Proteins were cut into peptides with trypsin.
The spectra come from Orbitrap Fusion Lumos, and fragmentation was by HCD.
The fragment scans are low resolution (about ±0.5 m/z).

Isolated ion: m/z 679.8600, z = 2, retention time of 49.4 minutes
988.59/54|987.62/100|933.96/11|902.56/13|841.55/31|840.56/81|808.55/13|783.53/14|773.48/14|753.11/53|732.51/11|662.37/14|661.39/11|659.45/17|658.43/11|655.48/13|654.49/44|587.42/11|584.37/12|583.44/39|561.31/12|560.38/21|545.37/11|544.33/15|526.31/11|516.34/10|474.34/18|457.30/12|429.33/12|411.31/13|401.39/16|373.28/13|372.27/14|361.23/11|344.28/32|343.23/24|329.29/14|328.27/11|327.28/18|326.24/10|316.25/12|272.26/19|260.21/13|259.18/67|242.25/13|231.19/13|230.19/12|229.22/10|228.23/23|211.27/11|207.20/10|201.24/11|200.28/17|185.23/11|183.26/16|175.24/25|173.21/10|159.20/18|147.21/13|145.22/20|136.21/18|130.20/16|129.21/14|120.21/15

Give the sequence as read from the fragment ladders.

The precursor is at m/z 679.8600, its charge is 2+, and its neutral mass is 1357.705 Da.

Here is the y series, read from the C-terminus and starting from water plus a proton (19.018):
y1 175.24: +156.22 = R
y2 272.26: +97.02 = P
y3 373.28: +101.02 = T
y5 583.44: +210.16 = a gap, perhaps L/I + P
y6 654.49: +71.05 = A
y7 783.53: +129.04 = E
y8 840.56: +57.03 = G
y9 987.62: +147.06 = F
The whole peptide (MH+) lies 371.09 above the last y ion, matching an open gap

Series: b; read from: N-terminus; start: a proton (1.007):
b2 145.22: +144.21 = a gap, perhaps G + S
b3 259.18: +113.96 = N
b4 372.27: +113.09 = L/I

Combined: [gap 144.21]NLFGEA[gap 210.16]TPR. These steps give only the mass of each gap. L stands for leucine or isoleucine, which have the same mass.

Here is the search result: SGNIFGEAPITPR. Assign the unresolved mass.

The gap of 144.21 is SG, calculated 144.053.
The gap of 210.16 is PI, calculated 210.137.
Peptide mass: 1357.699 Da (calculated).

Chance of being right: 0.99
Labelled peaks:
| m/z | ion |
|---|---|
| 120.21 | imm. F |
| 145.22 | b2 |
| 175.24 | y1 |
| 231.19 | a3 |
| 242.25 | b3-NH3 |
| 259.18 | b3 |
| 272.26 | y2 |
| 344.28 | a4 |
| 372.27 | b4 |
| 373.28 | y3 |
| 583.44 | y5 |
| 584.37 | y5 13C |
| 654.49 | y6 |
| 655.48 | y6 13C |
| 783.53 | y7 |
| 840.56 | y8 |
| 841.55 | y8 13C |
| 987.62 | y9 |
| 988.59 | y9 13C |